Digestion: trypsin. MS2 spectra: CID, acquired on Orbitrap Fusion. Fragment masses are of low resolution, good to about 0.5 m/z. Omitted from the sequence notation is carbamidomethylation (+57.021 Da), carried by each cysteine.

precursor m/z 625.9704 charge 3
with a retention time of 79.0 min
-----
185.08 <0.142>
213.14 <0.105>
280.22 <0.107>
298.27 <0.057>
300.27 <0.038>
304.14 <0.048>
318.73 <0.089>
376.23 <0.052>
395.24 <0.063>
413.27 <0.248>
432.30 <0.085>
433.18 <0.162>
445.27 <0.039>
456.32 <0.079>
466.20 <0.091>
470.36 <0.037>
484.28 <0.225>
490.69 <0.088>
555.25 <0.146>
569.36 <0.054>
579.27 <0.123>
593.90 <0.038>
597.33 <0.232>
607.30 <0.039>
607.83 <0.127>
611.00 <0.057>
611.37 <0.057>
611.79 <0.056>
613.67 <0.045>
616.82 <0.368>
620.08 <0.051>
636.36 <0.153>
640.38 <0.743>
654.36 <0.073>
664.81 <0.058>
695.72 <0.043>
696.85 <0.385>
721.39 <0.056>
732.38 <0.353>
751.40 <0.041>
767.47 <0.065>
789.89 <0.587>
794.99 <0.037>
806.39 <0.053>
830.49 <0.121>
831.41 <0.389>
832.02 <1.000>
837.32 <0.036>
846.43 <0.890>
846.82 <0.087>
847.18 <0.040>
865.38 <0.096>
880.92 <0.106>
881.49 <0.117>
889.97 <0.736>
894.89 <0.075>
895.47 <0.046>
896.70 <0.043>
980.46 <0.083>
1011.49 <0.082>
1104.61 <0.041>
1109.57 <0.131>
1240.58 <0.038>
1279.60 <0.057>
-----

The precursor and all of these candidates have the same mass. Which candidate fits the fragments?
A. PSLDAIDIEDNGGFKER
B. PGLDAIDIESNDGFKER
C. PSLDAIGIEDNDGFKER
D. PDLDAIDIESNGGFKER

(C)
A count of matched b and y ions gives 18 for A, 14 for B, 31 for C and 10 for D.

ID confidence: 99%
Marked peaks:
m/z 185.08: b2
m/z 280.22: b3-H2O
m/z 298.27: b3
m/z 304.14: y2
m/z 318.73: y5(2+)
m/z 376.23: y6(2+)
m/z 395.24: b4-H2O
m/z 413.27: b4
m/z 432.30: y3
m/z 433.18: y7(2+)
m/z 466.20: b5-H2O
m/z 484.28: b5
m/z 490.69: y8(2+)
m/z 555.25: y9(2+)
m/z 569.36: a6
m/z 579.27: y4
m/z 597.33: b6
m/z 636.36: y5
m/z 640.38: y11(2+)
m/z 654.36: b7
m/z 696.85: y12(2+)
m/z 732.38: y13(2+)
m/z 751.40: y6
m/z 767.47: b8
m/z 789.89: y14(2+)
m/z 846.43: y15(2+)
m/z 865.38: y7
m/z 880.92: y16-H2O(2+)
m/z 889.97: y16(2+)
m/z 980.46: y8
m/z 1011.49: b10
m/z 1109.57: y9
m/z 1240.58: b12